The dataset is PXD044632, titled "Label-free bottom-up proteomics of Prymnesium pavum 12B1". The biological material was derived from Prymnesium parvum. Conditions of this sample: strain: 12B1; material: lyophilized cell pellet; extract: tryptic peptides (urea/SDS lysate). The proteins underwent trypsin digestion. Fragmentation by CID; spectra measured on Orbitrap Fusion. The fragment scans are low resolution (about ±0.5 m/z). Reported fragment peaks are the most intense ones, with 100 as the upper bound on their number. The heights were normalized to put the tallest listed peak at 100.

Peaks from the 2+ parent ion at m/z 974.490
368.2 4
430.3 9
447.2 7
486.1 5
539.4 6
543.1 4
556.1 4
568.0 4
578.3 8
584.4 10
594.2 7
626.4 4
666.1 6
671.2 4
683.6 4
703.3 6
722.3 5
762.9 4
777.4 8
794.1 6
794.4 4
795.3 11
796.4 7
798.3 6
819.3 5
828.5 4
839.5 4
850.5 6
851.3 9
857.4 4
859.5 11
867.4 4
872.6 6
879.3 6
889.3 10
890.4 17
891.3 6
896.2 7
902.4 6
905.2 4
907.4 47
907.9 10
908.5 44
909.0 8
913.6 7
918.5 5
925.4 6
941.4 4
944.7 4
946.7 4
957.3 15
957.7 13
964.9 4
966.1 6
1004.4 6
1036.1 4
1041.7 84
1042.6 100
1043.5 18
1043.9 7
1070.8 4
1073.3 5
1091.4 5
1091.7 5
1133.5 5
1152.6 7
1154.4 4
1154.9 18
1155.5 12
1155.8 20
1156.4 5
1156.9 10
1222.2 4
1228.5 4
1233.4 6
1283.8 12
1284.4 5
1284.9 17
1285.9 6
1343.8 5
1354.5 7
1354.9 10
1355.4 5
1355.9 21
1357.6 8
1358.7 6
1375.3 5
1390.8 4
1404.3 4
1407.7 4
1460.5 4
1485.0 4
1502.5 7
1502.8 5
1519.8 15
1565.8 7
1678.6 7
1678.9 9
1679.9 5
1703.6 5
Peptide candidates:
- C[Carbamidomethyl]SQAFAELPSGADAIALVK (confident)
Matched intensity: 27%
Bond coverage: 8 of 18
Protein: Nucleoside diphosphate kinase-like domain-containing protein (AB1Y20_010493, A0AB34ISE4)
Order taken from the database: C1-S2, Q3-A4, G11-K19
Fragment ions: 1041.7: y11+, 907.4: b8+, 1154.9: y12+, 890.4: b8-NH3+, 1283.8: y13+, 1354.9: y14+, 889.3: b8-H2O+, 430.3: y4+ or b4-NH3+, 851.3: y17++, 777.4: b7-NH3+, 594.2: b5+, 447.2: b4+, 891.3: b8-NH3+ iso1, 1091.7: b10+, 944.7: y10+, 839.5: y9-H2O+, 794.4: b7+